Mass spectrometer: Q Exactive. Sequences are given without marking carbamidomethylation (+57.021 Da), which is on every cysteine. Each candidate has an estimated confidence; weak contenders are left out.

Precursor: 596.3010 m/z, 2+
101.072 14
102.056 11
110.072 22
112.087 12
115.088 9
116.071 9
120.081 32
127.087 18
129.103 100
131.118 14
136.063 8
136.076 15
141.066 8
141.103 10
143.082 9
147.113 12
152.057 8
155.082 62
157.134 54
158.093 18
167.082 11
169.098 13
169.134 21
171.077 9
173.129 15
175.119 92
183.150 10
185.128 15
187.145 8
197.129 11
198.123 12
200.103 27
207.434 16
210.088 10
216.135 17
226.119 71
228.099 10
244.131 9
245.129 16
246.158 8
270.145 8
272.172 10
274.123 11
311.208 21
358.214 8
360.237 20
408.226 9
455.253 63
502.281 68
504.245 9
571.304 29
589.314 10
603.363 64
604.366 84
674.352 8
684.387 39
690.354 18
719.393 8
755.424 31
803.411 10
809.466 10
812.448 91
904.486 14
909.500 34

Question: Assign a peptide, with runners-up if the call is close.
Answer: ALPGALS[Phospho]PMVR - 0.99

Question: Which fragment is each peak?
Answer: 175.119 y1 | 812.448 y8-H3PO4 | 226.119 int. PGA | 502.281 y4 | 455.253 y9-H3PO4++ | 157.134 a2 | 684.387 y6-H3PO4 | 909.500 y9-H3PO4 | 755.424 y7-H3PO4 | 571.304 y5-H3PO4 | 158.093 y1-NH3 | 185.128 b2 | 112.087 imm. R-NH3 | 504.245 y9++

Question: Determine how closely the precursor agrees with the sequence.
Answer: Theory gives m/z 596.3014; the error is then -0.7 ppm.

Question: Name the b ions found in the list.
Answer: b2.

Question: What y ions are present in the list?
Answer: y1, y4 and y9.